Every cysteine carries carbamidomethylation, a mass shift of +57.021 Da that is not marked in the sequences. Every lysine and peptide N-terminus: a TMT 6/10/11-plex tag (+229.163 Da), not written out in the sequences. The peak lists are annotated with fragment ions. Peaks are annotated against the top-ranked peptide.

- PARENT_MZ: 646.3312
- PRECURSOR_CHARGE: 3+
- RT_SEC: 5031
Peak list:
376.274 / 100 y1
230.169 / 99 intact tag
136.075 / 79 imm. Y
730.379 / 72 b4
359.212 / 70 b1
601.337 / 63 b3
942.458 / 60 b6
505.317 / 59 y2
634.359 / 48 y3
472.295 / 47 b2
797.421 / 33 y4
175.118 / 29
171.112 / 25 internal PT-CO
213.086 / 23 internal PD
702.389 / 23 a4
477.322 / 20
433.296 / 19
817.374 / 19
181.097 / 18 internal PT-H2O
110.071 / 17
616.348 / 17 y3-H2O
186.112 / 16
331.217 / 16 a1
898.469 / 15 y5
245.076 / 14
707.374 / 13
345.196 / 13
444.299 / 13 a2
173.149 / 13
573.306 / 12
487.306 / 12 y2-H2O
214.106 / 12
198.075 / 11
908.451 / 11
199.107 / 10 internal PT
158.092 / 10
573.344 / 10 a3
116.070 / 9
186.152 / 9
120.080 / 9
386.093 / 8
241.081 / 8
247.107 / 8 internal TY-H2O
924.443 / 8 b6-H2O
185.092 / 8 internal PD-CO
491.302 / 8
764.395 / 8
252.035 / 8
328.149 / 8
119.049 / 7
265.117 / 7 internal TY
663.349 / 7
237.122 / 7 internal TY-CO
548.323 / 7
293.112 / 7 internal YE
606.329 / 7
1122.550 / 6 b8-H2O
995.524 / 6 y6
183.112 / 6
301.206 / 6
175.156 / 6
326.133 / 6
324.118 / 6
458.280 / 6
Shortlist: {"EIQ[Deamidated]EPDPTYEEK": "99%"}
PTMs: deamidation on Q3; Chemical formula: C80[13C]8H135N15[15N]2O31; Precursor mass error: -0.1 ppm; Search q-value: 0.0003; Species: Homo sapiens; Neutral mass: 1935.972 Da

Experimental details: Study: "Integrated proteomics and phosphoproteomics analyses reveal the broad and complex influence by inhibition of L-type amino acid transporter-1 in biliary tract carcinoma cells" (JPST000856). This one is from Homo sapiens. Conditions of this sample: strain: HuCCT1; material: biliary tract cancer cells; extract: whole proteome. The peptides come from proteins digested with trypsin. Spectra from Q Exactive.